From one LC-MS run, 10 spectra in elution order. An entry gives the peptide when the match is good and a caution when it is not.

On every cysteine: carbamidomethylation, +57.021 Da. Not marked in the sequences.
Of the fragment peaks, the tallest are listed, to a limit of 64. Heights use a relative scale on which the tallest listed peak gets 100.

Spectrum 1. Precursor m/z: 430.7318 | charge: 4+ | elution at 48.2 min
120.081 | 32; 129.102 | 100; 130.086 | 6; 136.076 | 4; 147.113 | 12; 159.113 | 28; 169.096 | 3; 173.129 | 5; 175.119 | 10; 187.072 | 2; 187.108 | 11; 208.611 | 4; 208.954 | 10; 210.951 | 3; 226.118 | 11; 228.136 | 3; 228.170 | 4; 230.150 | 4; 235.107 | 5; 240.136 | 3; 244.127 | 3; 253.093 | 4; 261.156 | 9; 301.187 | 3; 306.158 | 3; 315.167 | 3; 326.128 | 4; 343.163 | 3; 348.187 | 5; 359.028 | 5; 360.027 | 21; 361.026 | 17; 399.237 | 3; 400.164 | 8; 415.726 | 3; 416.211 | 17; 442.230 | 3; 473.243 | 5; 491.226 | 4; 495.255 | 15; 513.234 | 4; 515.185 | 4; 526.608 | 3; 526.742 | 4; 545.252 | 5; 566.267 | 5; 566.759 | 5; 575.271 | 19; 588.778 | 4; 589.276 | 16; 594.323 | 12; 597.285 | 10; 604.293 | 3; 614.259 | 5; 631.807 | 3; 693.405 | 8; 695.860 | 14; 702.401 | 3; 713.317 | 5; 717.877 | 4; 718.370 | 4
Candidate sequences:
1. VSVKIPAGVETGQQIR, carrying a calcium ion in place of two protons (+37.947 Da) at an undetermined site (confidence 40%)
2. something unlisted (confidence 60%)
Peaks accounted for: 159.113 is a2+, 169.096 is b2-H2O+, 175.119 is y1+, 187.108 is b2+, 399.237 is y3-NH3+, 513.234 is y9++, 588.778 is y11-NH3++, 597.285 is y11++, 702.401 is y6+, 717.877 is y13++

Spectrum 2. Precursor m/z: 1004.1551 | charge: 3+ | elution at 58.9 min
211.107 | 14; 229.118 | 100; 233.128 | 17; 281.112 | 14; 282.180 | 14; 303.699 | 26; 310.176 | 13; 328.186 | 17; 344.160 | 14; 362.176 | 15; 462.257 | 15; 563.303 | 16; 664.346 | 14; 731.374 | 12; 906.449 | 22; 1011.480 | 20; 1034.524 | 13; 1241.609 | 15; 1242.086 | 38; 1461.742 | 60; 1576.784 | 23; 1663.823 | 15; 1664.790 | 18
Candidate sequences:
1. EVVSNPYTVGETASN[+0.9840]GEKLQNQTTTVDK (confidence 90%)
Peaks accounted for: 211.107 is b2-H2O+, 229.118 is b2+, 310.176 is b3-H2O+, 328.186 is b3+, 462.257 is y4+, 563.303 is y5+, 664.346 is y6+, 731.374 is y13++, 906.449 is y8+, 1011.480 is y19++, 1034.524 is y9+, 1241.609 is y23++, 1461.742 is y13+, 1576.784 is y14+, 1663.823 is y15+

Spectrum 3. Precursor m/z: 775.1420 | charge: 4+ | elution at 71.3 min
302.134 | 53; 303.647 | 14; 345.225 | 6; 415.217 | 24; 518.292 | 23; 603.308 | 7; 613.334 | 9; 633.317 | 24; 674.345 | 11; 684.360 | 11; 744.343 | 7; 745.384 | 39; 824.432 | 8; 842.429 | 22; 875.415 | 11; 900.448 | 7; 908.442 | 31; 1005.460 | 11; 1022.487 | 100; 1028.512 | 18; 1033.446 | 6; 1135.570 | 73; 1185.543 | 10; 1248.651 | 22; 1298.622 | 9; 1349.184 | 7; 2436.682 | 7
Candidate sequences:
1. KADGQLATGWQTIDGKQLYFNQDGSQVK isolated at M+1 (confidence 85%)
2. something unlisted (confidence 15%)
Peaks accounted for: 518.292 is y5+, 613.334 is b6+, 633.317 is y6+, 684.360 is b7+, 744.343 is y7-NH3+, 824.432 is b9-H2O+, 842.429 is b9+, 875.415 is y8+, 908.442 is b25+++, 1005.460 is y9-NH3+, 1022.487 is y9+, 1028.512 is b10+, 1185.543 is y10+, 1298.622 is y11+

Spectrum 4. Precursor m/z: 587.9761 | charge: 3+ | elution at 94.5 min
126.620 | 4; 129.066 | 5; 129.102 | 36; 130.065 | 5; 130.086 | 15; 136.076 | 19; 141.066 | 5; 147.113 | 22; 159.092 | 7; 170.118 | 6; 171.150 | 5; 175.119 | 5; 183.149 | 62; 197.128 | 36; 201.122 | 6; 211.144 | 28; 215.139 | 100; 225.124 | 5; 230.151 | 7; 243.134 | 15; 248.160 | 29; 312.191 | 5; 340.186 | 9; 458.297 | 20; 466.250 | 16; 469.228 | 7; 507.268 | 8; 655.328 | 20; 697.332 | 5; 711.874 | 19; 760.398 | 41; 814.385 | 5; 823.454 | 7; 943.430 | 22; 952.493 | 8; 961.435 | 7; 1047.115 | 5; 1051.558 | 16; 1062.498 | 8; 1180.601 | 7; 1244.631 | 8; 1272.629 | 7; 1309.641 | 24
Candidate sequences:
1. ELPLEEVEIETPITK with a sodium ion in place of a proton (+21.982 Da); the site is not settled (confidence 90%)
Peaks accounted for: 129.102 is y1-H2O+, 130.086 is y1-NH3+, 147.113 is y1+, 183.149 is LP-CO internal, 211.144 is LP internal, 215.139 is a2+, 225.124 is b2-H2O+, 230.151 is y2-H2O+, 243.134 is b2+, 248.160 is y2+, 312.191 is a3+, 340.186 is b3+, 458.297 is y4+, 469.228 is PLEE internal, 507.268 is y13+++, 655.328 is y11++, 711.874 is y12++, 760.398 is y13++, 823.454 is y7+, 952.493 is y8+, 1051.558 is y9+, 1180.601 is y10+, 1309.641 is y11+

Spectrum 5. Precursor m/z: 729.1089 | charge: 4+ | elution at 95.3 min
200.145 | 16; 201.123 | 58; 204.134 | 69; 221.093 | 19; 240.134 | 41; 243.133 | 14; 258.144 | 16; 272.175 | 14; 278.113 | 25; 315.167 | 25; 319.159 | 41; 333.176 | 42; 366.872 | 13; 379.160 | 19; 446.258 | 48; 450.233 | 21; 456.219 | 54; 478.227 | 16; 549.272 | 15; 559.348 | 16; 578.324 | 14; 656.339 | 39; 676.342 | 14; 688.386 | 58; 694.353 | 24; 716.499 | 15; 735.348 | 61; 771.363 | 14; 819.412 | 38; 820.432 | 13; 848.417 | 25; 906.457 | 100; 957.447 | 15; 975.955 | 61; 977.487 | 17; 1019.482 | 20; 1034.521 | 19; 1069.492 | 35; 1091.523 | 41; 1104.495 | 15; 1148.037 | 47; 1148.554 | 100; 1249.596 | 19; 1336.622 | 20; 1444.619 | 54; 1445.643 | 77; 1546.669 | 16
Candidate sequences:
1. VVVTGYGVTSPIGHTPEDFWN[+0.9840]SLHDGK (confidence 90%)
Peaks accounted for: 204.134 is y2+, 240.134 is VTG-H2O internal, 258.144 is VTG internal, 278.113 is GYG internal, 319.159 is y3+, 379.160 is TGYG internal, 456.219 is y4+, 656.339 is y6+, 771.363 is y7+, 957.447 is y8+, 975.955 is y17++, 1019.482 is y18++, 1104.495 is y9+, 1148.037 is y21++, 1445.643 is y12+, 1546.669 is y13+

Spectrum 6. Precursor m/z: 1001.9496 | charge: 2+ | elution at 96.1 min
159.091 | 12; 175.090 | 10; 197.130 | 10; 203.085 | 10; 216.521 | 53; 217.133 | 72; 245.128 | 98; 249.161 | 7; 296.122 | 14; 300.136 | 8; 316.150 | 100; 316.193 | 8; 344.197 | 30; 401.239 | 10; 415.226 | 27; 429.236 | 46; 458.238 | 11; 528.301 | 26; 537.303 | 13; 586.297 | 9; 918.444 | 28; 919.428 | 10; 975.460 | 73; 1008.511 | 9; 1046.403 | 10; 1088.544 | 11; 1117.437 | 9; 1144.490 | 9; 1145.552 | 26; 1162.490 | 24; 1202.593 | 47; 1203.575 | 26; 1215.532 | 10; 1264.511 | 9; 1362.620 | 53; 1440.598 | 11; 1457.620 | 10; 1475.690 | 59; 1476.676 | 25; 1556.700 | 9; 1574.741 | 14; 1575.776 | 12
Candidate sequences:
1. AMPFVNQN[+0.9840]DDDAFKIYN (confidence 60%)
2. AMPFVN[+0.9840]QNDDDAFKIYN (confidence 15%)
3. AMPFVNQ[+0.9840]NDDDAFKIYN (confidence 10%)
4. something unlisted (confidence 15%)
Peaks accounted for (top candidate): 175.090 is a2+, 203.085 is b2+, 296.122 is y2+, 300.136 is b3+, 537.303 is y4+, 1215.532 is y10+, 1440.598 is y12-NH3+, 1457.620 is y12+, 1556.700 is y13+

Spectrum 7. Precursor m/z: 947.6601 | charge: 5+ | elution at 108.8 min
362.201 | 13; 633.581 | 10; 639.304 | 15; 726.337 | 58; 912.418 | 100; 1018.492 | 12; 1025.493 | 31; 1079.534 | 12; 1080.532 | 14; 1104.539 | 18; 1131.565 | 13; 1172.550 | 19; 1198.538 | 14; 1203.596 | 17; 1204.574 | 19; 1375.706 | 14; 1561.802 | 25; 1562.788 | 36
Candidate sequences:
1. VTVVFYGDHLPGLYPESAFKKDPNSQYQTDYFIWSNYNTK isolated at M+2 (confidence 40%)
2. VTVVFYGDHLPGLYPESAFKKDPDSQYQTDYFIWSNYNTK isolated at M+1 (confidence 10%)
3. something unlisted (confidence 50%)
Peaks accounted for (top candidate): 362.201 is y3+, 639.304 is y5+, 726.337 is y6+, 912.418 is y7+, 1018.492 is b9+, 1025.493 is y8+, 1131.565 is b10+, 1172.550 is y9+, 1561.802 is b14+

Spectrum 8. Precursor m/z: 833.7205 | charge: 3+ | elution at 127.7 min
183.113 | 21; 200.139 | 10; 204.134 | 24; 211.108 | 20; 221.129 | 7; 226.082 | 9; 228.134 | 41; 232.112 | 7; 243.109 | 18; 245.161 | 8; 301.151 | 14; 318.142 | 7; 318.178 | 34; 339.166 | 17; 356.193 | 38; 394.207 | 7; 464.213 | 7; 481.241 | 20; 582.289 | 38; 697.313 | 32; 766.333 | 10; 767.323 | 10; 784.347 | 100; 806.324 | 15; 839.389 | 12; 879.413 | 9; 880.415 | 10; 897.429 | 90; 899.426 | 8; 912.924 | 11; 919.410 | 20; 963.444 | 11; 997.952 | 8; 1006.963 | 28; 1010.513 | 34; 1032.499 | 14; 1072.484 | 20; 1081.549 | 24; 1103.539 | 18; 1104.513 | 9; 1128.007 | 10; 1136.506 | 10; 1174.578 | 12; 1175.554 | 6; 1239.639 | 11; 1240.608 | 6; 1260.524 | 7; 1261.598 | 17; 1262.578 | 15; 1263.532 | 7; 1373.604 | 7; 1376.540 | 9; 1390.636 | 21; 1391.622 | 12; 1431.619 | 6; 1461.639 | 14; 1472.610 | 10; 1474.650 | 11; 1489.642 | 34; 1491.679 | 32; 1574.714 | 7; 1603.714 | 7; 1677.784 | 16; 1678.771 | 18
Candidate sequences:
1. LNQMSTFWTESAAILSDTYNGK + a sodium ion in place of a proton (+21.982 Da) (site open) (confidence 90%)
Peaks accounted for: 200.139 is a2+, 204.134 is y2+, 211.108 is b2-NH3+, 228.134 is b2+, 243.109 is NQ internal, 301.151 is y3-NH3+, 318.178 is y3+, 339.166 is b3-NH3+, 356.193 is b3+, 464.213 is y4-NH3+, 481.241 is y4+, 582.289 is y5+, 697.313 is y6+, 766.333 is y7-H2O+, 767.323 is y7-NH3+, 784.347 is y7+, 839.389 is y15++, 879.413 is y8-H2O+, 880.415 is y8-H2O+ isotope, 897.429 is y8+, 912.924 is y16++, 963.444 is y17++, 997.952 is y18-H2O++, 1006.963 is y18++, 1010.513 is y9+, 1072.484 is y19++, 1081.549 is y10+, 1128.007 is y20-NH3++, 1136.506 is y20++, 1260.524 is b10+, 1390.636 is y13+, 1461.639 is a13+, 1472.610 is b13-NH3+, 1489.642 is b13+, 1491.679 is y14+, 1677.784 is y15+

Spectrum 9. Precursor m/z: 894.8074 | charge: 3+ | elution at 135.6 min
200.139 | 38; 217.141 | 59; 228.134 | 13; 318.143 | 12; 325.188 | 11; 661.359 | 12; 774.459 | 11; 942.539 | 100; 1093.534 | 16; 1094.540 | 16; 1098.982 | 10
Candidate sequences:
1. NLWKEYENTLSFTLPALGASIWK isolated at M+1 (confidence 60%)
2. something unlisted (confidence 40%)
Peaks accounted for: 200.139 is a2+, 228.134 is b2+, 661.359 is y6+, 774.459 is y7+, 942.539 is y9+

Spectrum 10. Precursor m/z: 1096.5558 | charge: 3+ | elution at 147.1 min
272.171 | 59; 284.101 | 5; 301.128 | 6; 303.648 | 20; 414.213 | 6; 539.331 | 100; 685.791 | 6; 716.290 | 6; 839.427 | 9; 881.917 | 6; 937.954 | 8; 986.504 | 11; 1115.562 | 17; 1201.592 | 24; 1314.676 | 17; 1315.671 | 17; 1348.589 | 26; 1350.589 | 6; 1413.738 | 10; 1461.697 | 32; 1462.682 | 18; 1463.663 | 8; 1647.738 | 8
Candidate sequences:
1. AEDIENDRYIEIWNIVLSQFNADPAVPR (confidence 90%)
Peaks accounted for: 272.171 is y2+, 301.128 is WN internal, 414.213 is IWN internal, 539.331 is y5+, 839.427 is y8+, 937.954 is b15++, 986.504 is y9+, 1201.592 is y11+, 1314.676 is y12+, 1315.671 is y12+ isotope, 1348.589 is b11+, 1413.738 is y13+, 1461.697 is b12+, 1647.738 is b13+

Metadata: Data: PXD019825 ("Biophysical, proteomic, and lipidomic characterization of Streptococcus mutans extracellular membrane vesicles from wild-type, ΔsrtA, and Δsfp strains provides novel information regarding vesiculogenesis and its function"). Sampled organism(s): Streptococcus mutans serotype C. Digestion of the proteins employed trypsin. Instrument = Q Exactive HF.